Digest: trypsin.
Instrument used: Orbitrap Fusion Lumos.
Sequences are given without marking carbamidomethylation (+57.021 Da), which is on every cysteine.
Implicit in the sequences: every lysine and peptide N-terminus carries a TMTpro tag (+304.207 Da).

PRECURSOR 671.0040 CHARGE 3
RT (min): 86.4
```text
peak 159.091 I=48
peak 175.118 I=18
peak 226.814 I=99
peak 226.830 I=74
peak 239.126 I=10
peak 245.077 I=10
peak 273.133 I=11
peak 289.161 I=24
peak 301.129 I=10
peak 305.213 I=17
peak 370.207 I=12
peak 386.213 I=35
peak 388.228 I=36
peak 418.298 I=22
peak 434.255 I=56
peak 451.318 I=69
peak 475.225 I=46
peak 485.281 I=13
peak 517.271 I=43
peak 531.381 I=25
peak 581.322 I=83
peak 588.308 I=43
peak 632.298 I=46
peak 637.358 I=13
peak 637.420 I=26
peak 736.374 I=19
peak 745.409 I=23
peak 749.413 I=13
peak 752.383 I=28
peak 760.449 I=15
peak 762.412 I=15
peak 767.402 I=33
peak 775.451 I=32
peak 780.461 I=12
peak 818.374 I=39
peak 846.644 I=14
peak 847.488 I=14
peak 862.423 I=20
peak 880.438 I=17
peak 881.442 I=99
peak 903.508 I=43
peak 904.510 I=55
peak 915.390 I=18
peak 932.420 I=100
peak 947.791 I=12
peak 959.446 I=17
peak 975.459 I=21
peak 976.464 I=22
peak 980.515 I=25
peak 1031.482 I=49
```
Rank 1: EFWNVVNWDEAAAR (99%)
Formula: C86[13C]7H132N22[15N]2O26; Calculated monoisotopic mass: 2009.9920 Da; Error: -0.9 ppm; Bond coverage: 11 of 13
Peak identities:
159.091	imm W
175.118	y1
245.077	int. DE
273.133	int. WN-CO
301.129	int. WN
305.213	intact tag
388.228	y4
434.255	b1
517.271	y5
581.322	b2
632.298	y6
767.402	b3
818.374	y7
881.442	b4
915.390	y8-NH3
932.420	y8
980.515	b5
1031.482	y9